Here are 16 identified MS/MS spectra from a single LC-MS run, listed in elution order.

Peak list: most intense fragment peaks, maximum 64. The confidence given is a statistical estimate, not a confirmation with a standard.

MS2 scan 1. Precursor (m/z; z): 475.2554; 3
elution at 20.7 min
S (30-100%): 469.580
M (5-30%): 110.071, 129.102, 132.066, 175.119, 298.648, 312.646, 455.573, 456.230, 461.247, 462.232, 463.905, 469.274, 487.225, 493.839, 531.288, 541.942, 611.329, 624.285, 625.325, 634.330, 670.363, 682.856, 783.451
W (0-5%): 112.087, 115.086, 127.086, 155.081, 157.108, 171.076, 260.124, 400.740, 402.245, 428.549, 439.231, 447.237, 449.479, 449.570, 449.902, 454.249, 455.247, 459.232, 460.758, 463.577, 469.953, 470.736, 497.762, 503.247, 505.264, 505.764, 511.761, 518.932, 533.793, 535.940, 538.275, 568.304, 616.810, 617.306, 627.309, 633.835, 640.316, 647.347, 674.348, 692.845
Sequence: RSNEHIRELNR
Probability: 99%
Chemical formula: C57H98N24O19; Mass error: +0.3 ppm
Peak labels: 469.58 -> precursor-NH3^3 | 634.33 -> y10^2 | 469.27 -> y7^2 | 625.33 -> b10^2 | 487.23 -> b4 | 175.12 -> y1 | 110.07 -> H immonium | 624.29 -> b5 | 312.65 -> b5^2 | 531.29 -> y4 | 783.45 -> y6-NH3 | 670.36 -> y5-NH3 | 511.76 -> b8^2 | 459.23 -> a4 | 617.31 -> b10-NH3^2 13C | 460.76 -> y7-NH3^2 | 503.25 -> b8-NH3^2 | 400.74 -> y6^2 | 616.81 -> b10-NH3^2 | 447.24 -> b7^2 | 402.25 -> y3 | 568.30 -> b9^2 | 533.79 -> y8^2 | 112.09 -> R-NH3 immonium | 157.11 -> y1-H2O

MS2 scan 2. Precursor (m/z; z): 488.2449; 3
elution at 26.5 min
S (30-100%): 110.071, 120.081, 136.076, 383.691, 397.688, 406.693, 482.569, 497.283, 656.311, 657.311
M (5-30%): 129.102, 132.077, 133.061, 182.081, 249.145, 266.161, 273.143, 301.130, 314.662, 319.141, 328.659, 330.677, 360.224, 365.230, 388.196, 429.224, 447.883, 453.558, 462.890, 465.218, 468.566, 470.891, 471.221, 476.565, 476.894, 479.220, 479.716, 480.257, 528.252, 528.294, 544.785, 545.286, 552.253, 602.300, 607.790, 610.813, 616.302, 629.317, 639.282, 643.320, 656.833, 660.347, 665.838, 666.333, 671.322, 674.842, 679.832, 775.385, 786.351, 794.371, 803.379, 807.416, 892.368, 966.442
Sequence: NQREQFYHKVN
Probability: 99%
Chemical formula: C64H95N21O19; Mass error: +1.1 ppm
Peak labels: 497.28 -> y4 | 136.08 -> Y immonium | 482.57 -> precursor-NH3^3 | 110.07 -> H immonium | 656.31 -> b5 | 120.08 -> F immonium | 616.30 -> b9^2 | 803.38 -> b6 | 666.33 -> y10-NH3^2 | 660.35 -> y5 | 133.06 -> y1 | 360.22 -> y3 | 266.16 -> internal HK | 665.84 -> b10^2 | 674.84 -> y10^2 | 966.44 -> b7 | 528.25 -> b4 | 775.39 -> a6 | 610.81 -> y9^2 | 429.22 -> internal YHK | 643.32 -> y5-NH3 | 480.26 -> y4-NH3 | 301.13 -> internal YH | 528.29 -> internal YHKV | 602.30 -> y9-NH3^2 | 607.79 -> b9-NH3^2 | 786.35 -> b6-NH3 | 639.28 -> b5-NH3 | 330.68 -> y5^2 | 552.25 -> b8^2 | 328.66 -> b5^2 | 249.15 -> y4^2 | 365.23 -> internal HKV | 807.42 -> y6 | 656.83 -> b10-H2O^2

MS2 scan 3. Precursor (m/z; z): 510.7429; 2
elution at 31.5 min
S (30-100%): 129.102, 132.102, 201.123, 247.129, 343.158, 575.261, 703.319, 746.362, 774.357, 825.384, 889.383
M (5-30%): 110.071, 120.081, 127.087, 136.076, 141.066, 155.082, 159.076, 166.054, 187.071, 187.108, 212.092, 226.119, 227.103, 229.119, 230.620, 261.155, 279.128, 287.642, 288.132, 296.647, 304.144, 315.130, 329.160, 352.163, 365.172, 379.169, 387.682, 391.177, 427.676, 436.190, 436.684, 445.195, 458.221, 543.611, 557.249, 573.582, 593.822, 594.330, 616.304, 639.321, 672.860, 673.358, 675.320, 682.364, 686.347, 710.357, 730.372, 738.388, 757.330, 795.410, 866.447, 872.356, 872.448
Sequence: M[+15.9949]RSPSQADI
Probability: 99%
Chemical formula: C40H69N13O16S; Mass error: +0.6 ppm
Peak labels: 889.38 -> b8 | 703.32 -> b6 | 774.36 -> b7 | 247.13 -> y2 | 343.16 -> b6-H2O^2 | 575.26 -> b5 | 132.10 -> y1 | 825.38 -> b8-CH4SO | 746.36 -> a7 | 557.25 -> b5-H2O | 710.36 -> b7-CH4SO | 387.68 -> b7^2 | 639.32 -> b6-CH4SO | 187.07 -> internal AD | 352.16 -> b6^2 | 445.20 -> b8^2 | 229.12 -> y2-H2O | 379.17 -> b7-NH3^2 | 391.18 -> b3 | 872.36 -> b8-NH3 | 159.08 -> internal AD-CO | 304.14 -> b2 | 279.13 -> b5-H2O^2 | 436.19 -> b8-H2O^2 | 288.13 -> b5^2 | 757.33 -> b7-NH3 | 436.68 -> b8-NH3^2 | 675.32 -> a6 | 315.13 -> internal QAD

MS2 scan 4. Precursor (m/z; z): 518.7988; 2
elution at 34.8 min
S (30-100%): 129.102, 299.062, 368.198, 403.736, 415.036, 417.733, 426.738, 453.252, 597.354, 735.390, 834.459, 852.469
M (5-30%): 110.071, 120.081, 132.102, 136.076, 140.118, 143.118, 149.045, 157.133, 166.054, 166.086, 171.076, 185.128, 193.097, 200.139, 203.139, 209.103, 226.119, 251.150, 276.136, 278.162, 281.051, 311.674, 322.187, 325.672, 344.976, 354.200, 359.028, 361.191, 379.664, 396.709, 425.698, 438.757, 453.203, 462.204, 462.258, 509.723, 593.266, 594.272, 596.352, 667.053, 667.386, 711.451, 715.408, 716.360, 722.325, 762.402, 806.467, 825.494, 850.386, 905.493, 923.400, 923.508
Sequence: LAHREQVAL
Probability: 99%
Chemical formula: C45H77N15O13; Mass error: +0.5 ppm
Peak labels: 368.20 -> b6^2 | 417.73 -> b7^2 | 453.25 -> b8^2 | 735.39 -> b6 | 426.74 -> y7^2 | 852.47 -> y7 | 834.46 -> b7 | 110.07 -> H immonium | 806.47 -> a7 | 905.49 -> b8 | 203.14 -> y2 | 157.13 -> a2 | 132.10 -> y1 | 715.41 -> y6 | 462.26 -> y8^2 | 923.51 -> y8 | 185.13 -> b2 | 322.19 -> b3

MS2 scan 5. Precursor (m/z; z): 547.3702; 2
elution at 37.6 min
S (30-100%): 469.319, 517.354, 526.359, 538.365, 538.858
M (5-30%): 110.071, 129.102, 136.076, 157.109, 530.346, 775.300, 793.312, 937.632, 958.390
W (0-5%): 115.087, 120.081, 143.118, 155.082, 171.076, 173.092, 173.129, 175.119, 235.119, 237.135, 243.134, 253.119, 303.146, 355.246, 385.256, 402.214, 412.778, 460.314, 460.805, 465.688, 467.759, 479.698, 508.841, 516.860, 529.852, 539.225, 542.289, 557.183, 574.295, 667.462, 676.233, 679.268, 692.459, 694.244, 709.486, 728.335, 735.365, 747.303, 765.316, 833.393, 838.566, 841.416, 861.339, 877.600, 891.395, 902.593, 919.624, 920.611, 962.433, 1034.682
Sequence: RVIAIRPIR
Probability: 98%
Chemical formula: C49H92N18O10; Mass error: +1.3 ppm
Peak labels: 538.86 -> precursor-NH3^2 | 469.32 -> y8^2 | 538.37 -> precursor-H2O^2 | 937.63 -> y8 | 157.11 -> y1-H2O | 175.12 -> y1 | 385.26 -> y3 | 460.81 -> y8-NH3^2 | 919.62 -> b8 | 920.61 -> y8-NH3 | 709.49 -> b6 | 902.59 -> b8-NH3 | 838.57 -> y7 | 355.25 -> b6^2 | 692.46 -> b6-NH3 | 460.31 -> b8^2
Probably mixed in: HPNDDDVHF/2 at m/z 548.23, with 235.12 -> b2 | 303.15 -> y2 | 402.21 -> y3 | 694.24 -> b6 | 793.31 -> b7 | 861.34 -> y7 | 958.39 -> y8

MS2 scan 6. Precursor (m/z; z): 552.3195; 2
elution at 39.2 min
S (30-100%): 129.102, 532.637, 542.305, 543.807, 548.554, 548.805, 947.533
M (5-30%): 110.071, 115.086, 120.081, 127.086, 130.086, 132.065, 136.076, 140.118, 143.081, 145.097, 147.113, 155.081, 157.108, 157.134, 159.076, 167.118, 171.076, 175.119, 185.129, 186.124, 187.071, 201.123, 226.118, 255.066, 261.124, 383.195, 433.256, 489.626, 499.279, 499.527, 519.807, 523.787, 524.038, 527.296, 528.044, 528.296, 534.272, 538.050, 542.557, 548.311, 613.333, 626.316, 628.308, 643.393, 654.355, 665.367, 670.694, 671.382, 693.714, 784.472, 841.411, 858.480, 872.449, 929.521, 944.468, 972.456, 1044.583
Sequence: RYLPLSQAR
Probability: 99%
Chemical formula: C49H82N16O13; Mass error: -0.3 ppm
Peak labels: 543.81 -> precursor-NH3^2 | 947.53 -> y8 | 671.38 -> y6 | 136.08 -> Y immonium | 175.12 -> y1 | 433.26 -> b3 | 929.52 -> b8 | 157.11 -> y1-H2O | 654.36 -> y6-NH3 | 643.39 -> b5 | 784.47 -> y7 | 858.48 -> b7

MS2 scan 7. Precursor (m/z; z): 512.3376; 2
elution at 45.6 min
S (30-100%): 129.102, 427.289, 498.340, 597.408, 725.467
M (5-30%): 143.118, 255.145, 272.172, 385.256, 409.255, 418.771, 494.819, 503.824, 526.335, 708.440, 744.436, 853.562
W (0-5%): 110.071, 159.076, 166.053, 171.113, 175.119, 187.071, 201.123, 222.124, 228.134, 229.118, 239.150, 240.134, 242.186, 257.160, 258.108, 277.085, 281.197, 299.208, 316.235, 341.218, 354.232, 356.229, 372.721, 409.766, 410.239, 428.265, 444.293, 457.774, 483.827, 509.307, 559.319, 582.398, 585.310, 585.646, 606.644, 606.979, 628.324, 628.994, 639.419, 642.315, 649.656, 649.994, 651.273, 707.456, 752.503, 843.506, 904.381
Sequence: GLKQVIIPR
Probability: 99%
Chemical formula: C47H86N14O11; Mass error: +0.6 ppm
Peak labels: 725.47 -> y6 | 597.41 -> y5 | 498.34 -> y4 | 427.29 -> y7^2 | 272.17 -> y2 | 853.56 -> y7 | 385.26 -> y3 | 708.44 -> y6-NH3 | 143.12 -> a2 | 503.82 -> precursor-NH3^2 | 526.34 -> b5 | 255.15 -> y2-NH3 | 409.26 -> b4-H2O | 418.77 -> y7-NH3^2 | 299.21 -> b3 | 639.42 -> b6 | 752.50 -> b7 | 175.12 -> y1 | 356.23 -> internal KQV | 281.20 -> b3-H2O | 171.11 -> b2 | 509.31 -> b5-NH3 | 410.24 -> b4-NH3 | 242.19 -> internal LK | 257.16 -> internal KQ | 483.83 -> y8^2 | 228.13 -> internal QV | 341.22 -> internal QVI

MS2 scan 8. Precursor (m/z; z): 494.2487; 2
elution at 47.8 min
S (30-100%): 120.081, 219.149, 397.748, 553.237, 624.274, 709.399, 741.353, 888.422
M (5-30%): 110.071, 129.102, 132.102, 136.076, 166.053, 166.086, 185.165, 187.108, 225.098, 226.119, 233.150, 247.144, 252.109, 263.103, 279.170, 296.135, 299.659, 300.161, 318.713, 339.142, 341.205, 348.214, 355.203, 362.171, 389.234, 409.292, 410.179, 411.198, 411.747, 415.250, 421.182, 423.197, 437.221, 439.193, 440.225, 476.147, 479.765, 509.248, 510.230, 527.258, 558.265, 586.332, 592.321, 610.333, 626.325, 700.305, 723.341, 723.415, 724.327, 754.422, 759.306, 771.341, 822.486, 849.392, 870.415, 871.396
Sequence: VFDVSHNAV
Probability: 99%
Chemical formula: C44H66N12O14; Mass error: +0.7 ppm
Peak labels: 219.15 -> a2 | 120.08 -> F immonium | 741.35 -> y7 | 888.42 -> y8 | 110.07 -> H immonium | 527.26 -> y5 | 247.14 -> b2 | 440.23 -> y4 | 626.33 -> y6 | 724.33 -> y7-NH3 | 225.10 -> internal SH | 362.17 -> b3 | 439.19 -> internal DVSH | 509.25 -> y5-H2O | 871.40 -> y8-NH3 | 252.11 -> internal HN | 410.18 -> internal SHNA | 423.20 -> y4-NH3 | 339.14 -> internal SHN | 870.42 -> b8 | 263.10 -> internal FD | 723.34 -> y7-H2O | 510.23 -> y5-NH3 | 187.11 -> internal VS
Probably mixed in: SAHSKVVIF/2 at m/z 494.28, with 166.09 -> y1 | 279.17 -> y2 | 296.14 -> b3 | 610.33 -> b6 | 709.40 -> b7 | 822.49 -> b8

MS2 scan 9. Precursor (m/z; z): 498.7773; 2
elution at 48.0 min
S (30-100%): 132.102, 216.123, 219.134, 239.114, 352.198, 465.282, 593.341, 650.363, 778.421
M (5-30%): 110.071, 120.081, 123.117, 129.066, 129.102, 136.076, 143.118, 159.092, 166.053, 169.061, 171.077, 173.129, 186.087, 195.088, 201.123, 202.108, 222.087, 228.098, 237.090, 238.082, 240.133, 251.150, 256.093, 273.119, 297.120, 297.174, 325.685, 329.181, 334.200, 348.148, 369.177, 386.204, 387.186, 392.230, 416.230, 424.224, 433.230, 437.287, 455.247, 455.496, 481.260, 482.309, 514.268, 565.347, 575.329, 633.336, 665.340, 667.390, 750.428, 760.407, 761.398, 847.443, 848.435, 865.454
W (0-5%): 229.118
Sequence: THLLQGQSL
Probability: 99%
Chemical formula: C43H73N13O14; Mass error: +0.1 ppm
Peak labels: 219.13 -> y2 | 352.20 -> b3 | 239.11 -> b2 | 593.34 -> b5 | 465.28 -> b4 | 778.42 -> b7 | 132.10 -> y1 | 650.36 -> b6 | 186.09 -> internal QG | 201.12 -> y2-H2O | 865.45 -> b8 | 847.44 -> b8-H2O | 110.07 -> H immonium | 325.69 -> b6^2 | 424.22 -> b8-H2O^2 | 750.43 -> a7 | 633.34 -> b6-NH3 | 761.40 -> b7-NH3 | 437.29 -> a4 | 433.23 -> b8^2 | 297.17 -> b5^2 | 329.18 -> y3-H2O | 565.35 -> a5 | 575.33 -> b5-H2O | 760.41 -> b7-H2O | 387.19 -> y4-NH3 | 273.12 -> internal GQS | 386.20 -> y4-H2O | 251.15 -> internal HL

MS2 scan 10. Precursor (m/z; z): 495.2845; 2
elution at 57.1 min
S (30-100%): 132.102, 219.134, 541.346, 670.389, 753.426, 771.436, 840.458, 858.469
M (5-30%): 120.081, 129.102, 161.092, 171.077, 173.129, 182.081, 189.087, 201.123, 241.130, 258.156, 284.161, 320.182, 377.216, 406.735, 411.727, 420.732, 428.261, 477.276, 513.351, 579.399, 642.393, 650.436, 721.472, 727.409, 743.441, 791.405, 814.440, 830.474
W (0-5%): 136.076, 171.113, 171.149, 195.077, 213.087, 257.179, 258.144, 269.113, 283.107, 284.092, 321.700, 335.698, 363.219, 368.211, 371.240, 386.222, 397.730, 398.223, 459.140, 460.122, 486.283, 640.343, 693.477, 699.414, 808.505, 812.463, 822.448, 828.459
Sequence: TRIGLETSL
Probability: 99%
Chemical formula: C42H76N12O15; Mass error: -0.9 ppm
Peak labels: 670.39 -> b6 | 771.44 -> b7 | 219.13 -> y2 | 858.47 -> b8 | 132.10 -> y1 | 753.43 -> b7-H2O | 541.35 -> b5 | 840.46 -> b8-H2O | 743.44 -> a7 | 830.47 -> a8 | 642.39 -> a6 | 189.09 -> internal TS | 420.73 -> b8-H2O^2 | 513.35 -> a5 | 241.13 -> b2-NH3 | 201.12 -> y2-H2O | 258.16 -> b2 | 171.08 -> internal TS-H2O | 377.22 -> b7-H2O^2 | 428.26 -> b4 | 320.18 -> y3 | 161.09 -> internal TS-CO | 386.22 -> b7^2 | 335.70 -> b6^2 | 371.24 -> b3 | 171.11 -> internal IG | 486.28 -> precursor-H2O^2

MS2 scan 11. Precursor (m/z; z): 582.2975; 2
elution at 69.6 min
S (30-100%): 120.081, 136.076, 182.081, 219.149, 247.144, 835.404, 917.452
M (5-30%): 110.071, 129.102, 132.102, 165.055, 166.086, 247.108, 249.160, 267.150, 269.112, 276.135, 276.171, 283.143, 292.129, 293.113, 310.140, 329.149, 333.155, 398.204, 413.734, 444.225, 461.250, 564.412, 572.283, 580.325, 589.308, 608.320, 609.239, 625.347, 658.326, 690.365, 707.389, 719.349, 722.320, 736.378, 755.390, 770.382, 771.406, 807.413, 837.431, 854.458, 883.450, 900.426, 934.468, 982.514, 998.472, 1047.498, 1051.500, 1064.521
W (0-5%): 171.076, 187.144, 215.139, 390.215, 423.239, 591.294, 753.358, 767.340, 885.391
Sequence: VFFKNAFQY
Probability: 99%
Chemical formula: C59H78N12O13; Mass error: -0.6 ppm
Peak labels: 120.08 -> F immonium | 136.08 -> Y immonium | 219.15 -> a2 | 182.08 -> y1 | 917.45 -> y7 | 247.14 -> b2 | 292.13 -> y2-H2O | 707.39 -> b6 | 854.46 -> b7 | 293.11 -> y2-NH3 | 461.25 -> internal FKNA | 900.43 -> y7-NH3 | 276.14 -> internal FQ | 770.38 -> y6 | 1064.52 -> y8 | 333.16 -> internal NAF | 982.51 -> b8 | 310.14 -> y2 | 276.17 -> internal FK | 837.43 -> b7-NH3 | 1047.50 -> y8-NH3 | 690.37 -> b6-NH3 | 753.36 -> y6-NH3 | 423.24 -> internal FFK | 390.22 -> internal FKN

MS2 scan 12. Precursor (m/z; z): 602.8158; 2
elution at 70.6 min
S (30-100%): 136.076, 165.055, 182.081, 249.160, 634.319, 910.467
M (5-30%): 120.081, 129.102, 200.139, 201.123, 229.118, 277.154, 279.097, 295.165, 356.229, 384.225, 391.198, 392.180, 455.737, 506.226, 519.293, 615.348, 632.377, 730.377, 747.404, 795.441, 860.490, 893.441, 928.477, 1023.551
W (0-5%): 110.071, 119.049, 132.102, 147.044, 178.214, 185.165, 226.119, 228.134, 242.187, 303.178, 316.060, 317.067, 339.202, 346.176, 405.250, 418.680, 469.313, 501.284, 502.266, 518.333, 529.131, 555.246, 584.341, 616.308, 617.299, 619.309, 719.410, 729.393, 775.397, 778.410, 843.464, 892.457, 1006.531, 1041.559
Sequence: YLKNLYDLY
Probability: 99%
Chemical formula: C59H85N11O16; Mass error: -0.4 ppm
Peak labels: 136.08 -> Y immonium | 182.08 -> y1 | 910.47 -> b7 | 249.16 -> a2 | 632.38 -> b5 | 295.17 -> y2 | 201.12 -> internal DL-CO | 928.48 -> y7 | 519.29 -> b4 | 1023.55 -> b8 | 455.74 -> b7^2 | 795.44 -> b6 | 277.15 -> b2 | 893.44 -> b7-NH3 | 229.12 -> internal DL | 392.18 -> y3-H2O | 279.10 -> internal YD | 506.23 -> internal NLYD | 391.20 -> internal NLY | 356.23 -> internal LKN | 200.14 -> internal NL-CO | 615.35 -> b5-NH3 | 228.13 -> internal NL | 502.27 -> b4-NH3 | 1006.53 -> b8-NH3 | 405.25 -> b3 | 778.41 -> b6-NH3 | 1041.56 -> y8 | 501.28 -> b4-H2O | 469.31 -> internal LKNL | 242.19 -> internal LK | 555.25 -> y4-H2O | 892.46 -> b7-H2O

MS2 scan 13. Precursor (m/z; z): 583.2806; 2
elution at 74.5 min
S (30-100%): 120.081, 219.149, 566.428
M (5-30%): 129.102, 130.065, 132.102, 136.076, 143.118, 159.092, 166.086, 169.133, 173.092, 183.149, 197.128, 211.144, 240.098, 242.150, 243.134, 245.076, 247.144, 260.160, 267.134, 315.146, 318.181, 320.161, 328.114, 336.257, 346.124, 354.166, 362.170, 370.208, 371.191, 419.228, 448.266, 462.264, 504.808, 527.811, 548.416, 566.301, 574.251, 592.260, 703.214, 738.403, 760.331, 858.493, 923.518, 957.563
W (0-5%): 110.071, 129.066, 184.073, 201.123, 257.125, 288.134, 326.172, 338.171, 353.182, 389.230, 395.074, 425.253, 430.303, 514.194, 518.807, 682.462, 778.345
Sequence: FVDETWQQL
Probability: 99%
Chemical formula: C54H76N12O17; Mass error: +1.3 ppm
Peak labels: 219.15 -> a2 | 120.08 -> F immonium | 247.14 -> b2 | 243.13 -> y2-NH3 | 242.15 -> y2-H2O | 159.09 -> W immonium | 132.10 -> y1 | 260.16 -> y2 | 592.26 -> b5 | 760.33 -> b6-H2O | 346.12 -> internal DET | 328.11 -> internal DET-H2O | 574.25 -> b5-H2O | 362.17 -> b3 | 371.19 -> y3-NH3 | 370.21 -> y3-H2O | 778.35 -> b6

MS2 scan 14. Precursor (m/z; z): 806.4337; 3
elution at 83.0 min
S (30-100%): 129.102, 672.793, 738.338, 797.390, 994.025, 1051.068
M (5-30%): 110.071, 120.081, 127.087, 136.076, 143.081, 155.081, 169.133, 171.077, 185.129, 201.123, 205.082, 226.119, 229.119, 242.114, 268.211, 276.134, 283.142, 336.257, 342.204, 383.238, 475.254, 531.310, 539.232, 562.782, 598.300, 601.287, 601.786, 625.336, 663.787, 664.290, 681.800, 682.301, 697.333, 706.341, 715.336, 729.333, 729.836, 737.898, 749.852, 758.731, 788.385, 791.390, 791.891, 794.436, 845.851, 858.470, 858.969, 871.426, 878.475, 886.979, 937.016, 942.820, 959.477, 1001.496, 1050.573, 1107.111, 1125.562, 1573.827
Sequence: AKDVKFGADARALMLQGVDLLAD
Probability: 90%
Chemical formula: C106H177N29O33S; Mass error: +0.3 ppm
Peak labels: 994.03 -> b19^2 | 1051.07 -> b20^2 13C | 120.08 -> F immonium | 1050.57 -> b20^2 | 886.98 -> b17^2 | 858.97 -> b16^2 13C | 794.44 -> b15^2 | 205.08 -> y2 | 858.47 -> b16^2 | 737.90 -> b14^2 | 1107.11 -> b21^2 | 276.13 -> internal FGA | 342.20 -> internal DLL | 878.48 -> b17-NH3^2

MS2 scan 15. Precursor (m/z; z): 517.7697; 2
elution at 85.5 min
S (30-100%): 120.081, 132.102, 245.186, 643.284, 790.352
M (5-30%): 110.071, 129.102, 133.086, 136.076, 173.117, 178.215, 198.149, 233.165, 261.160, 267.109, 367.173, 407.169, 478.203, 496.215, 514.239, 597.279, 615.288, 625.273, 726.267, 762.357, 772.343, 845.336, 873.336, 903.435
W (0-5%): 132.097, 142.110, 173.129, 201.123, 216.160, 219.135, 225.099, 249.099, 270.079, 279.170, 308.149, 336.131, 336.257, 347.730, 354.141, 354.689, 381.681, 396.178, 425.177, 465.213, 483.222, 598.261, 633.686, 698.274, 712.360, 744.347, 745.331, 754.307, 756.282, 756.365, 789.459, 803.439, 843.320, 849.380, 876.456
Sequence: EHSAAFFLL
Probability: 99%
Chemical formula: C50H71N11O13; Mass error: +1.5 ppm
Peak labels: 790.35 -> b7 | 643.28 -> b6 | 120.08 -> F immonium | 132.10 -> y1 | 245.19 -> y2 | 762.36 -> a7 | 496.22 -> b5 | 772.34 -> b7-H2O | 625.27 -> b6-H2O | 903.44 -> b8 | 478.20 -> b5-H2O | 615.29 -> a6 | 407.17 -> b4-H2O | 233.17 -> internal FL-CO | 267.11 -> b2 | 110.07 -> H immonium | 261.16 -> internal FL | 367.17 -> internal HSAA | 336.13 -> b3-H2O | 425.18 -> b4 | 354.14 -> b3 | 249.10 -> b2-H2O | 225.10 -> internal HS

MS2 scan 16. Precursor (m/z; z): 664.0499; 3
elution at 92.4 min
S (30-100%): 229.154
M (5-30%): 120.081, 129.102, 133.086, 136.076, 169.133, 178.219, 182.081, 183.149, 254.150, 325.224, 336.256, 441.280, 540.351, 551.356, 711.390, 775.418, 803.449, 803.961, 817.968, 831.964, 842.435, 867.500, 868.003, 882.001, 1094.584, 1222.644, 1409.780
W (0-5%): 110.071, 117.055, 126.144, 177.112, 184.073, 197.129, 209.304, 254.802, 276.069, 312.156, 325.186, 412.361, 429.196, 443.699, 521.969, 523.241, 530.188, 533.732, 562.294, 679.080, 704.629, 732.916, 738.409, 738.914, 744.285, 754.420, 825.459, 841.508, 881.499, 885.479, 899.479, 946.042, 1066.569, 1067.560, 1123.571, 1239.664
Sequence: VGPVDEVRELQKAIGAVPL
Probability: 90%
Chemical formula: C89H152N24O27; Mass error: +1.0 ppm
Peak labels: 229.15 -> y2 | 1222.64 -> b11 | 129.10 -> a2 | 831.96 -> b16^2 | 1094.58 -> b10 | 882.00 -> b17^2 13C | 254.15 -> b3 | 711.39 -> b13^2 | 441.28 -> internal LQKA | 881.50 -> b17^2 | 312.16 -> internal PVD | 946.04 -> y18^2 | 325.19 -> internal GAVP

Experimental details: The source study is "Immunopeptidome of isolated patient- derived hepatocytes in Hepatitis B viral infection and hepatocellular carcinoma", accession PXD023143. The sample material stems from Homo sapiens. Recorded for this sample: extract: HLA-I bound peptides (immunoprecipitation). Protease digestion: not performed. Tandem mass spectra were obtained on Orbitrap Fusion Lumos by means of HCD fragmentation.